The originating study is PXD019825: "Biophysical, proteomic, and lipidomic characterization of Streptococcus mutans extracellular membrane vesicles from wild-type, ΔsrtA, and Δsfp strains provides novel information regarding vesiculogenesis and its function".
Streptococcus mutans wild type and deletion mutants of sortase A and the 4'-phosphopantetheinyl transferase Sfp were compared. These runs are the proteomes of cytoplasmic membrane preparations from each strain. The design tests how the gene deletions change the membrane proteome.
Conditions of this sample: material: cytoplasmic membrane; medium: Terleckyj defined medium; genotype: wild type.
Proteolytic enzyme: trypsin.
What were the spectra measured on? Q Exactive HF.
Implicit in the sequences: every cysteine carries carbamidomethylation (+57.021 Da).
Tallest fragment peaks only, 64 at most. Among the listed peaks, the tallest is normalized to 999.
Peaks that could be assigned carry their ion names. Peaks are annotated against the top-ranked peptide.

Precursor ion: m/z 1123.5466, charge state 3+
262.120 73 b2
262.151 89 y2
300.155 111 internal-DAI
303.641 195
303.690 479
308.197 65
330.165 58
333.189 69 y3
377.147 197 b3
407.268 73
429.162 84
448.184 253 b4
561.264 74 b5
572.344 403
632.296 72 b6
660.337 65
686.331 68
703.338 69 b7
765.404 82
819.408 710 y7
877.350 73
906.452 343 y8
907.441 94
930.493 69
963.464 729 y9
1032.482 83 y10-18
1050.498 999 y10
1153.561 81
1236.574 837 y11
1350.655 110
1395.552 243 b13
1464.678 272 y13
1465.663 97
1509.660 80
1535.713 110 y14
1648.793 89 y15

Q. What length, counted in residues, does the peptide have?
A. 31 amino acid residues.

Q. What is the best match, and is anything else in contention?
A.
* FNDAIAAFDADDEILVLADLWSGSPFNQASR - 90%

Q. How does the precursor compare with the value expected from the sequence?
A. The expected m/z is 1123.5405, making the error +5.4 ppm.

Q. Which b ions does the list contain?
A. b2, b3, b4, b5, b6, b7 and b13.